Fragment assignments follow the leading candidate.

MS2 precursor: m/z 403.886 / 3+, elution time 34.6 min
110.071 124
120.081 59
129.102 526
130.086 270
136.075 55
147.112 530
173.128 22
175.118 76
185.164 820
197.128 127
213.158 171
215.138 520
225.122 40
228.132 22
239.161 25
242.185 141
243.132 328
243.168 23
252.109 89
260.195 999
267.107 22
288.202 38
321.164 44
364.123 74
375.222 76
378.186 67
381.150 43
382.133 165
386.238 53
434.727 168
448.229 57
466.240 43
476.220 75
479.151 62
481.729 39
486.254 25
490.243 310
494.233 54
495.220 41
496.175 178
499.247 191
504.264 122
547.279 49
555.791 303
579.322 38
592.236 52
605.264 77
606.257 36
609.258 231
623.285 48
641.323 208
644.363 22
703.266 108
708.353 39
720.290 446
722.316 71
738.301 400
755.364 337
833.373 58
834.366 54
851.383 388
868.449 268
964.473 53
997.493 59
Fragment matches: [(147.11, "y1"), (260.20, "y2"), (375.22, "y3"), (504.26, "y4"), (641.32, "y5"), (321.16, "y5(2+)"), (755.36, "y6"), (378.19, "y6(2+)"), (868.45, "y7"), (434.73, "y7(2+)"), (997.49, "y8"), (499.25, "y8(2+)"), (555.79, "y9(2+)"), (213.16, "b2"), (129.10, "y1-H2O"), (130.09, "y1-NH3"), (242.19, "y2-H2O"), (243.17, "y2-NH3"), (486.25, "y4-H2O"), (490.24, "y8-H2O(2+)"), (547.28, "y9-NH3(2+)"), (185.16, "a2"), (215.14, "int(LE-CO)"), (225.12, "int(LE-H2O)"), (228.13, "int(IN)"), (243.13, "int(LE)"), (252.11, "int(NH)"), (267.11, "int(HE)"), (364.12, "int(HED-H2O)"), (381.15, "int(NHE)"), (382.13, "int(HED)"), (494.23, "int(EINH)"), (495.22, "int(HEDL)"), (496.18, "int(NHED)"), (110.07, "imm H")]
First choice: VLEINHEDLK [high]
Modified residues: none; Elemental formula: C53H88N14O18; Theoretical neutral mass: 1208.6401 Da; Share of listed intensity explained: 72%; Bonds covered: 9 of 9; Source protein: E3 ubiquitin-protein ligase UBR4 (UBR4, Q5T4S7); Protein positions: 2091-2100; Protein's organism: Homo sapiens

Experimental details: Sample species: Homo sapiens. Fragmentation technique: HCD.